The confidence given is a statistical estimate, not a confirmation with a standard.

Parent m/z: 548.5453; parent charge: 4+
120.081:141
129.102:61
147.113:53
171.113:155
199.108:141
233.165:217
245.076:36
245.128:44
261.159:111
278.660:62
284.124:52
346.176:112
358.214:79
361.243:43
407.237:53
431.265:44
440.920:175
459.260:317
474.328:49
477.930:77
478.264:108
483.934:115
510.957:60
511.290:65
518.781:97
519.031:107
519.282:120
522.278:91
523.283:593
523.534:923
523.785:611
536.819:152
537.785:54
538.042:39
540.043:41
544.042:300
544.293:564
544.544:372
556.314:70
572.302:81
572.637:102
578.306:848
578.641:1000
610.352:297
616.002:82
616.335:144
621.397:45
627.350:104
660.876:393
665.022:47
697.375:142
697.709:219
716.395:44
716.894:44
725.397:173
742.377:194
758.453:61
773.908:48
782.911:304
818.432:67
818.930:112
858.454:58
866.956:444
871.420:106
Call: TPFLPADETFWKHFLTLK
P(correct): 99%
Calculated monoisotopic mass: 2190.1514 Da | Cleavages seen: 15 of 17 | Order not shown by the fragments: W11-K12, T16-L17
Peak labels:
ion	m/z
imm(F)	120.081
y1-H2O	129.102
y1	147.113
a2	171.113
b2	199.108
internal-FL-CO	233.165
internal-DE	245.076
internal-PF	245.128
internal-FL	261.159
internal-PAD	284.124
b3	346.176
y8+++	358.214
y3	361.243
y9+++	407.237
a4	431.265
y10+++	440.920
b4	459.260
y4	474.328
y11+++	483.934
y12+++	522.278
y17++++	523.283
y17++++ iso1	523.534
y17++++ iso2	523.785
y8++	536.819
prec-H2O++++	544.042
prec-NH3++++	544.293
prec-NH3++++ iso1	544.544
b5	556.314
y14+++	578.306
y14+++ iso1	578.641
y9++	610.352
y15+++	616.002
y15+++ iso1	616.335
y5	621.397
b6	627.350
y10++	660.876
y16+++	665.022
y17+++	697.375
y17+++ iso1	697.709
y11-H2O++	716.395
y11-H2O++ iso1	716.894
y11++	725.397
b7	742.377
y6	758.453
y12-H2O++	773.908
y12++	782.911
y13++	818.432
y13++ iso1	818.930
y14++	866.956
b8	871.420

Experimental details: Sample conditions: run type: standard. For these spectra the fragmentation method was HCD. The sample consists of synthetic peptides.